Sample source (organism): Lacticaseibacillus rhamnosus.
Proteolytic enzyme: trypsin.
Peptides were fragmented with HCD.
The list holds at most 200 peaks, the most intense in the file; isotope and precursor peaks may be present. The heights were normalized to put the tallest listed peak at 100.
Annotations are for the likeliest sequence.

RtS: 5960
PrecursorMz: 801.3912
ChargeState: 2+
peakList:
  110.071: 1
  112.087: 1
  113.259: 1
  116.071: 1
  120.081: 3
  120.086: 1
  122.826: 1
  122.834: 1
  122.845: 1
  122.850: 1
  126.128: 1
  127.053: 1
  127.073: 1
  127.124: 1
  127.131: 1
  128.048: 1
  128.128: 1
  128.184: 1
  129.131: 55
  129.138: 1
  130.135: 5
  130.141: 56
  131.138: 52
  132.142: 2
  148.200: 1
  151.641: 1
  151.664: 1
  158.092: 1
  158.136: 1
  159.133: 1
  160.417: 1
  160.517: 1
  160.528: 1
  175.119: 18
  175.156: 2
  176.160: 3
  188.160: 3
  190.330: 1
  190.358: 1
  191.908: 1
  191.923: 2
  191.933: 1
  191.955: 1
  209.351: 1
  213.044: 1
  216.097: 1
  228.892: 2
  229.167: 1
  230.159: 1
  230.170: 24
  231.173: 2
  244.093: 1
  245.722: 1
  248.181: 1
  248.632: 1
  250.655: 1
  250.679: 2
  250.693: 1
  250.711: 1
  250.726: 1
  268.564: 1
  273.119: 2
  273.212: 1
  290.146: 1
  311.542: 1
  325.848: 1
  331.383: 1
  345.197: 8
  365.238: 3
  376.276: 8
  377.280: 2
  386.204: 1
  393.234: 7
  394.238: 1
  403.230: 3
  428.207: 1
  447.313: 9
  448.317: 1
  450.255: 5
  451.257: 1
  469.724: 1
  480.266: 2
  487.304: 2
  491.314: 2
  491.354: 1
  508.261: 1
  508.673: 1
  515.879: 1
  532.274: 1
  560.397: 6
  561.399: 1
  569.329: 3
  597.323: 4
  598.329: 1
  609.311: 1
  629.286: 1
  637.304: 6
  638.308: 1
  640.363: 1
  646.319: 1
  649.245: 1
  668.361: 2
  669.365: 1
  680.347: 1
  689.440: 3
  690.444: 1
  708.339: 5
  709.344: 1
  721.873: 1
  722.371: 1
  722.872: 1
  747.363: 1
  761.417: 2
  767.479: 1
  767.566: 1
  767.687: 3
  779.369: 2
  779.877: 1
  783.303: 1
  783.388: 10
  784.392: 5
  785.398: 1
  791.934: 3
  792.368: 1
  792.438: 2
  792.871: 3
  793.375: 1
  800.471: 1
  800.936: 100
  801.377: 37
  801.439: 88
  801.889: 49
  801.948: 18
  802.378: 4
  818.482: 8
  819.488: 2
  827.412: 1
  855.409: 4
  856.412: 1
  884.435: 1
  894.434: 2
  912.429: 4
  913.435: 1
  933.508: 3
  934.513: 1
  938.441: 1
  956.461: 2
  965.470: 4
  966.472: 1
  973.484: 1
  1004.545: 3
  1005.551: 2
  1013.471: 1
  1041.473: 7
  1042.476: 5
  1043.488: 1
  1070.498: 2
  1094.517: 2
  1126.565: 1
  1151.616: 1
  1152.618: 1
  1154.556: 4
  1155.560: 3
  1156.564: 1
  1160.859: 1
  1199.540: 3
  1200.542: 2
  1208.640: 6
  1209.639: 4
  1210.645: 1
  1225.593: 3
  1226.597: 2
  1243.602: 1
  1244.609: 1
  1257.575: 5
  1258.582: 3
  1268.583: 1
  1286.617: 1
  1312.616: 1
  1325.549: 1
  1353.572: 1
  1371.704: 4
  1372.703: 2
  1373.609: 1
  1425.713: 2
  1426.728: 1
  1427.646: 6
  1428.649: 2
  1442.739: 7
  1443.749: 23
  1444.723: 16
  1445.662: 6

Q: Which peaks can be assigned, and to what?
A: 175.12 -> y(1) | 290.15 -> y(2) | 403.23 -> y(3) | 532.27 -> y(4) | 646.32 -> y(5) | 747.36 -> y(6) | 894.43 -> y(7) | 965.47 -> y(8) | 1094.52 -> y(9) | 1257.58 -> y(10) | 629.29 -> y(10)^2 | 345.20 -> b(1) | 508.26 -> b(2) | 637.30 -> b(3) | 708.34 -> b(4) | 855.41 -> b(5) | 956.46 -> b(6) | 1070.50 -> b(7) | 1199.54 -> b(8) | 1312.62 -> b(9) | 1427.65 -> b(10) | 158.09 -> y(1)-17 | 273.12 -> y(2)-17 | 386.20 -> y(3)-17 | 938.44 -> b(6)-18 | 480.27 -> a(2) | 609.31 -> a(3) | 680.35 -> a(4) | 827.41 -> a(5) | 792.87 -> parent-17^2 | 112.09 -> immonium R-17 | 120.08 -> immonium F | 230.17 -> whole tag | 126.13 -> reporter | 127.12 -> reporter | 127.13 -> reporter | 128.13 -> reporter | 129.13 -> reporter | 129.14 -> reporter | 130.14 -> reporter | 130.14 -> reporter | 131.14 -> reporter | 132.14 -> reporter iso1 | 231.17 -> whole tag iso1 | 638.31 -> b(3) iso1 | 709.34 -> b(4) iso1 | 793.38 -> parent-17^2 iso1 | 856.41 -> b(5) iso1 | 966.47 -> y(8) iso1 | 1200.54 -> b(8) iso1 | 1258.58 -> y(10) iso1 | 1428.65 -> b(10) iso1

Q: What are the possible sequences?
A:
1) [TMT6plex]-DYEAFTNEIDR	almost certain, 99%
Probably mixed in: [TMT6plex]-YGFADEEIAK[TMT6plex], charge 2, m/z 800.94; its peaks: 376.28 -> y(1) | 447.31 -> y(2) | 450.26 -> b(2) | 560.40 -> y(3) | 597.32 -> b(3) | 668.36 -> b(4) | 689.44 -> y(4) | 783.39 -> b(5) | 818.48 -> y(5) | 912.43 -> b(6) | 933.51 -> y(6) | 1004.55 -> y(7) | 1041.47 -> b(7) | 1151.62 -> y(8) | 1154.56 -> b(8) | 1208.64 -> y(9) | 1225.59 -> b(9)